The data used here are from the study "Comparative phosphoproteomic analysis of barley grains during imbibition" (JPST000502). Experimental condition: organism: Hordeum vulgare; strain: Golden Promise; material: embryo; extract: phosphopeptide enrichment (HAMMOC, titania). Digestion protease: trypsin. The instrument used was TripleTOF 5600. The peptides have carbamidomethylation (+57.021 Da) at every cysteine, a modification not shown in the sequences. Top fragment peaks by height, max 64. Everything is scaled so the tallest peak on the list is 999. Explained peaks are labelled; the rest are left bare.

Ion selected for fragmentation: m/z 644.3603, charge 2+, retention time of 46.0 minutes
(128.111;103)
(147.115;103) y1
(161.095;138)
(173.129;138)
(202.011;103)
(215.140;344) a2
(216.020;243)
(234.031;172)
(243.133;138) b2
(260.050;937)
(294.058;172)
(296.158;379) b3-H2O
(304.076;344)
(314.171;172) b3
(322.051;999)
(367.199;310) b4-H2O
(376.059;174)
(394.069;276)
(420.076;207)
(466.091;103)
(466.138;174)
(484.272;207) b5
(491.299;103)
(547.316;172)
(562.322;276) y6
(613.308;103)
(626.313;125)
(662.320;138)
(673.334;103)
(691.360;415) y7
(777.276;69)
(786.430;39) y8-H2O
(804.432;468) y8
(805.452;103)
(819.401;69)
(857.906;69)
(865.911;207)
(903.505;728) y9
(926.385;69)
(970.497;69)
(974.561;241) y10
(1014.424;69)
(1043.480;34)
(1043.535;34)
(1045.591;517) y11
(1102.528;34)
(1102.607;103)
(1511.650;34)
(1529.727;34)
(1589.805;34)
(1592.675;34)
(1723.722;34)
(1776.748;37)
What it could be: {"EIAAVIEAGSVTK": "85%"}
Formula: C56H98N14O20 | Monoisotopic mass: 1286.7082 Da | Matched intensity: 41% | Backbone bonds with an ion: 7 of 12 | Residues the ladder does not order: E1-I2, A8-T12